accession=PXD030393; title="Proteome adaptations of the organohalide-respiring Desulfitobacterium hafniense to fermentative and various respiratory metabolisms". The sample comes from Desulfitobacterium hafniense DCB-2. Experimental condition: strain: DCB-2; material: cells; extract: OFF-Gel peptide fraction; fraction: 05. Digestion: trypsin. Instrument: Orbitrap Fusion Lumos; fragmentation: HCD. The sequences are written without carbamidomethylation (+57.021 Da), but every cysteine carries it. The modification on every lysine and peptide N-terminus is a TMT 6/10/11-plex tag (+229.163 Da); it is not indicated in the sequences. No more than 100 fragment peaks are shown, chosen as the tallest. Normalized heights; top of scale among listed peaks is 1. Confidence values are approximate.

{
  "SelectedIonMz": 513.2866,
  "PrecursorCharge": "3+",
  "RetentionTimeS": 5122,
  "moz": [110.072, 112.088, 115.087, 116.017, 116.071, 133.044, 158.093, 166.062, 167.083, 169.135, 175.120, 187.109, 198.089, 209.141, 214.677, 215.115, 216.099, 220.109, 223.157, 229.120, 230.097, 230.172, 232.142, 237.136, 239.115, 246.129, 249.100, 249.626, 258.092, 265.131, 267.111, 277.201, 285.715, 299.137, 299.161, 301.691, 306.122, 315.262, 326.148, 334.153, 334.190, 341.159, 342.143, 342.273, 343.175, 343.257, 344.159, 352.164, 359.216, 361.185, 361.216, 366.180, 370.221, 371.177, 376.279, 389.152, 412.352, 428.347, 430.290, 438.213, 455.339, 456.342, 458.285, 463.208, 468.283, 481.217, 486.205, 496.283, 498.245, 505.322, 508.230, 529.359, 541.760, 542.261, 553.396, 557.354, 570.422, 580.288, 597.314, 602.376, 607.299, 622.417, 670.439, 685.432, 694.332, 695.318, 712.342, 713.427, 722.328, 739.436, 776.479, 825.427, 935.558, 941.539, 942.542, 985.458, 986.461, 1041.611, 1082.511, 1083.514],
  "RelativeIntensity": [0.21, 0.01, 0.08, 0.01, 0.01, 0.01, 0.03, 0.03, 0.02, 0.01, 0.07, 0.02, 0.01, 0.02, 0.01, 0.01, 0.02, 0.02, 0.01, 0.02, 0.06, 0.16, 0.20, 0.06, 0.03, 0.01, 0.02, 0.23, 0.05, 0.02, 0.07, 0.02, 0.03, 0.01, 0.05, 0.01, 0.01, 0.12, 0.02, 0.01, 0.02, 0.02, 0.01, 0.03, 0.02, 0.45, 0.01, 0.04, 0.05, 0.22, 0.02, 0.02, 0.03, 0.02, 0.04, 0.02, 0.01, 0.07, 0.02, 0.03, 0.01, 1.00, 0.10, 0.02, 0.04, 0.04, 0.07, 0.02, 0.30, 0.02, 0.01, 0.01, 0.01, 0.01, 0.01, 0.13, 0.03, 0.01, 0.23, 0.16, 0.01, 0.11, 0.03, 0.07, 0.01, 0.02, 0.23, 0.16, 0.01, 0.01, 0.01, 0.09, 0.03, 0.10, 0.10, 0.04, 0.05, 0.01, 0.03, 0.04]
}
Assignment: IIPCLDVHEGR
Estimated confidence: 99%
Modifications: only the fixed ones | Calculated monoisotopic mass: 1536.8285 Da | Intensity explained: 76% | Bond coverage: 10 of 10 | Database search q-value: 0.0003 | Protein: Imidazole glycerol phosphate synthase subunit HisF (hisF, B8FP24) | Species: Desulfitobacterium hafniense | Residues whose order the peaks leave open: none
Ion assignments: 110.072 [immonium H] | 112.088 [immonium R-NH3] | 133.044 [immonium C(cam)] | 158.093 [y1-NH3] | 175.120 [y1] | 209.141 [VH-CO internal] | 215.115 [y2-NH3] | 229.120 [LD internal] | 230.097 [PC-CO internal] | 230.172 [intact tag] | 232.142 [y2] | 237.136 [VH internal] | 239.115 [HE-CO internal] | 249.100 [HE-H2O internal] | 249.626 [y4++] | 258.092 [PC internal] | 267.111 [HE internal] | 299.161 [y5++] | 315.262 [a1] | 343.175 [y3-H2O] | 343.257 [b1] | 344.159 [y3-NH3] | 352.164 [DVH internal] | 361.185 [y3] | 366.180 [VHE internal] | 371.177 [IPC internal] | 389.152 [CLD internal] | 428.347 [a2] | 456.342 [b2] | 481.217 [y4-NH3] | 486.205 [PCLD internal] | 498.245 [y4] | 541.760 [y9++] | 542.261 [y9++ isotope] | 553.396 [b3] | 580.288 [y5-NH3] | 597.314 [y5] | 685.432 [a4] | 694.332 [y6-H2O] | 695.318 [y6-NH3] | 712.342 [y6] | 713.427 [b4] | 825.427 [y7] | 941.539 [b6] | 942.542 [b6 isotope] | 985.458 [y8] | 986.461 [y8 isotope] | 1082.511 [y9]